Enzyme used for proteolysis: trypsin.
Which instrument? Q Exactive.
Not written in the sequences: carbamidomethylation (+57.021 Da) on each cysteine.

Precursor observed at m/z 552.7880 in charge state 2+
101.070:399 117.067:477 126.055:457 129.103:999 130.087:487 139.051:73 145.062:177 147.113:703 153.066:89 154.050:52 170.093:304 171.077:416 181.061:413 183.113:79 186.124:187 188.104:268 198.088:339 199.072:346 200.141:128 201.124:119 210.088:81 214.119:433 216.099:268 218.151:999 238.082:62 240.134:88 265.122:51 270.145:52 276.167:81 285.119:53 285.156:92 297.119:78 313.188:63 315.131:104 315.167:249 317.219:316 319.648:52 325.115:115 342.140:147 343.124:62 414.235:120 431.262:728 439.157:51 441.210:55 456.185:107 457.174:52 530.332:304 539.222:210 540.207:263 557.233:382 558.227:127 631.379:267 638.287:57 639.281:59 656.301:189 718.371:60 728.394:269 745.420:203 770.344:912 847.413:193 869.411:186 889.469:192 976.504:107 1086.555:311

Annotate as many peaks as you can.
147.113 [y1 +K], 218.151 [y2 +A], 317.219 [y3 +V], 431.262 [y4 +N], 530.332 [y5 +V], 631.379 [y6 +T], 745.420 [y7 +N], 889.469 [y9 +GS], 976.504 [y10 +S], 216.099 [b2 +QS], 129.103 [y1-H2O], 130.087 [y1-NH3], 200.141 [y2-H2O], 201.124 [y2-NH3], 414.235 [y4-NH3], 728.394 [y7-NH3], 198.088 [b2-H2O], 199.072 [b2-NH3], 342.140 [b4-H2O], 343.124 [b4-NH3], 456.185 [b5-H2O], 457.174 [b5-NH3], 557.233 [b6-H2O], 656.301 [b7-H2O], 770.344 [b8-H2O], 869.411 [b9-H2O], 101.070 [a1], 188.104 [a2], 117.067 [internal SG-CO], 145.062 [internal SG], 186.124 [internal VN-CO], 214.119 [internal VN], 285.156 [internal NVA], 313.188 [internal VNV], 315.167 [internal NTV]

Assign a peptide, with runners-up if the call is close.
QSGSNTVNVAK
Probability: 0.99

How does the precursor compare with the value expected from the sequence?
The m/z calculates to 552.7858, so the error is +3.9 ppm.

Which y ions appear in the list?
y1, y2, y3, y4, y5, y6, y7, y9 and y10.